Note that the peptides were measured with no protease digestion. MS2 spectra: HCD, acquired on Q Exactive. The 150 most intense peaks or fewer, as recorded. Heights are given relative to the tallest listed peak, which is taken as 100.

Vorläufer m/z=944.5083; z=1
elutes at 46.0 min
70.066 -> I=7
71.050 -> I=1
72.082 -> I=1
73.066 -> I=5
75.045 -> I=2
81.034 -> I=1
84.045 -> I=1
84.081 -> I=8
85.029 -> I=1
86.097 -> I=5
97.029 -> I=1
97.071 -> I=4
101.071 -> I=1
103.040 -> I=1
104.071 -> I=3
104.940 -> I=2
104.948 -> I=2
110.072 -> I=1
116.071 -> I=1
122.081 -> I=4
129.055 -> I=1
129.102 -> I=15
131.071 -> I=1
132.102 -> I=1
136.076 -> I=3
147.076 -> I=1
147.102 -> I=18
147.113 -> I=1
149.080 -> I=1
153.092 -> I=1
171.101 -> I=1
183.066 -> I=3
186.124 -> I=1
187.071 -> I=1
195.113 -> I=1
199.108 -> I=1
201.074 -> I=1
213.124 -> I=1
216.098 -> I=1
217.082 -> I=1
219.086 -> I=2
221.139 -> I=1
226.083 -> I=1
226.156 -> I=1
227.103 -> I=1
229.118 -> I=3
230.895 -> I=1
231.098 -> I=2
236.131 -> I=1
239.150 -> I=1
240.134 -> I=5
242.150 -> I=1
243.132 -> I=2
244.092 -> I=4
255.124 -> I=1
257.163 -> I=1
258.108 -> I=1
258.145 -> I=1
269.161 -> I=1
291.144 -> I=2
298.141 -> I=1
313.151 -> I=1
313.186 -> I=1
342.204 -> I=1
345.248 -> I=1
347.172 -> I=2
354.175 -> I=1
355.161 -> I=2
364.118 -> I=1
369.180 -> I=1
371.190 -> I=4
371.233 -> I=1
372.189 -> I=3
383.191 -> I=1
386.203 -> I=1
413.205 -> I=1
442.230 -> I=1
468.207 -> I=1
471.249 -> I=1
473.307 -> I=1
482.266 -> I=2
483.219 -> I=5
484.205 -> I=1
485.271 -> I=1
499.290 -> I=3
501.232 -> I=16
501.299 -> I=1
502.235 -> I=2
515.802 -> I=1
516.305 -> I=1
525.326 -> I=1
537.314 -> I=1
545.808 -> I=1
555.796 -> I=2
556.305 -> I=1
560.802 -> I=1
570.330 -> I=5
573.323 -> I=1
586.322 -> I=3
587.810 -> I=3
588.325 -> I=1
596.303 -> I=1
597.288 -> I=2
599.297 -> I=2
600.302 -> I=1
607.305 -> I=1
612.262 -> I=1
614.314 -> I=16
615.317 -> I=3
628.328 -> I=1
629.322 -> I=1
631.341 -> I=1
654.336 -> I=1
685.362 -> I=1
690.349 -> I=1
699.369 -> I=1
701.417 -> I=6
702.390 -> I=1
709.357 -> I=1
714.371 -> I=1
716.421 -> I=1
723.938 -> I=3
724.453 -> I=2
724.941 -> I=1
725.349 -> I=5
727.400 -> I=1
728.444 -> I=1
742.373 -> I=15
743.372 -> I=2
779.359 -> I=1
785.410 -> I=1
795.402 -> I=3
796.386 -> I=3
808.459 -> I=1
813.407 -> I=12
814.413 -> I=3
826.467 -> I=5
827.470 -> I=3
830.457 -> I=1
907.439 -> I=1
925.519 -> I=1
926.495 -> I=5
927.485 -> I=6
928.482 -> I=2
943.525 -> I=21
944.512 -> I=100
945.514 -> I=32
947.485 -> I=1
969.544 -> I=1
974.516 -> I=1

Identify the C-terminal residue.
Residue: leucine or isoleucine (L/I).

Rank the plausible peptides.
NEKELQAL 0.99

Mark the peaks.
- 614.314: b5
- 501.232: b4
- 742.373: b6
- 813.407: b7
- 84.081: imm K-NH3
- 927.485: precursor-NH3
- 701.417: y6
- 86.097: imm L/I
- 483.219: b4-H2O
- 926.495: precursor-H2O
- 725.349: b6-NH3
- 371.190: int(ELQ)
- 244.092: b2
- 615.317: b5 M+1
- 796.386: b7-NH3
- 586.322: a5
- 814.413: b7 M+1
- 499.290: int(KELQ)
- 795.402: b7-H2O
- 743.372: b6 M+1
- 597.288: b5-NH3
- 502.235: b4 M+1
- 928.482: precursor-NH3 M+1
- 484.205: b4-NH3
- 785.410: a7
- 596.303: b5-H2O
- 830.457: y7
- 442.230: int(ELQA)
- 216.098: a2
- 132.102: y1
- 313.186: y3-H2O
- 101.071: imm Q
- 573.323: y5
- 84.045: imm E-H2O

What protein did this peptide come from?
Pleckstrin homology domain-containing family J member 1 (PLEKHJ1, Q9NW61), residues 4 to 11.